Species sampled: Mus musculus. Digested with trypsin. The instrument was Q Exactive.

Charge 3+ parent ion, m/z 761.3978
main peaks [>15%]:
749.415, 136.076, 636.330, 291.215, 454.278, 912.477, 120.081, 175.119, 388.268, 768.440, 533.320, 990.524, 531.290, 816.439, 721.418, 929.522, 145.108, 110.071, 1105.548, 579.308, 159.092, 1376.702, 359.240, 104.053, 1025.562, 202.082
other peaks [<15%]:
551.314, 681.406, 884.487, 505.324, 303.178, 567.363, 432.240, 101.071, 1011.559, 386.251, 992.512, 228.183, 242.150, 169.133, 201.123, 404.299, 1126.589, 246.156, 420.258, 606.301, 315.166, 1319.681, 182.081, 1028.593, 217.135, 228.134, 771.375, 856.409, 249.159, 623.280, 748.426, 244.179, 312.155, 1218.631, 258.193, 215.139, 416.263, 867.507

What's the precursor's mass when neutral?
2281.172 Da, i.e. (m/z − 1.00728) × 3.

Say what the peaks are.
[(291.215, "y1"), (454.278, "y2"), (567.363, "y3"), (681.406, "y4"), (768.440, "y5"), (867.507, "y6"), (1011.559, "y8"), (1126.589, "y9"), (244.179, "b1"), (432.240, "b3"), (579.308, "b4"), (636.330, "b5"), (749.415, "b6"), (912.477, "b7"), (1025.562, "b8"), (551.314, "a4"), (721.418, "a6"), (884.487, "a7"), (202.082, "int(SN)"), (228.134, "int(NI)"), (315.166, "int(SNI)"), (104.053, "immonium M"), (120.081, "immonium F"), (136.076, "immonium Y"), (145.108, "cleaved tag")]

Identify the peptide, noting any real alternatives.
[+144.1021]-VMGFGLYLMDGSVSNIYK[+144.1021] - almost certain

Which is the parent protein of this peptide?
Cytoplasmic FMR1-interacting protein 1 (Cyfip1, Q7TMB8), residues 266 to 283.